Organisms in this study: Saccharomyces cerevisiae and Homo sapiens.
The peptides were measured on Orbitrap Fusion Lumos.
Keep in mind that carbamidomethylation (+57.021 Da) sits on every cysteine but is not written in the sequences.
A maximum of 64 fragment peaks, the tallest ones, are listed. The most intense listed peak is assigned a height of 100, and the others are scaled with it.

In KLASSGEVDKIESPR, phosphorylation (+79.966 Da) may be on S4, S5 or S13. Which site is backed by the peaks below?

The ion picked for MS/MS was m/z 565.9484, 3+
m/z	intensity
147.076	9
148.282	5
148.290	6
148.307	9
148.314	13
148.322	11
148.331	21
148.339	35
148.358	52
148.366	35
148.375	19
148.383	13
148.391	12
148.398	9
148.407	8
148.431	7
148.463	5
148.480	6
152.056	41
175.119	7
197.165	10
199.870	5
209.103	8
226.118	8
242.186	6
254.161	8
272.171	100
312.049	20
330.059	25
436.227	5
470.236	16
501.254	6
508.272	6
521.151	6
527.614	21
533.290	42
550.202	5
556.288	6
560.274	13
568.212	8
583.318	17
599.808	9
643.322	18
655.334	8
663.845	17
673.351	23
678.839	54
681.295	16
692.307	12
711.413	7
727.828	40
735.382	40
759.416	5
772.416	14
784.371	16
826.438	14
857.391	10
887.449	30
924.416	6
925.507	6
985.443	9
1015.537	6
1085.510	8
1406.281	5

With the modification at S13, the peptide reads KLASSGEVDKIES[+79.9663]PR. Localization to S13 is in line with b7 at 673.351, y5 at 681.295 and b9 at 887.449; localization to S5 is not. S13, not S4, is consistent with b7 at 673.351, y5 at 681.295 and b9 at 887.449.

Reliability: 99%
Interpreted peaks:
175.119 → y1
272.171 → y2
568.212 → y4
681.295 → y5
924.416 → y7
692.307 → y12++
727.828 → y13++
784.371 → y14++
242.186 → b2
673.351 → b7
772.416 → b8
887.449 → b9
1015.537 → b10
508.272 → b10++
254.161 → y2-H2O
470.236 → y4-H3PO4
550.202 → y4-H2O
583.318 → y5-H3PO4
711.413 → y6-H3PO4
826.438 → y7-H3PO4
925.507 → y8-H3PO4
599.808 → y11-H3PO4++
643.322 → y12-H3PO4++
678.839 → y13-H3PO4++
735.382 → y14-H3PO4++
655.334 → b7-H2O
663.845 → b13-H3PO4++
533.290 → prec-H3PO4+++
560.274 → prec-NH3+++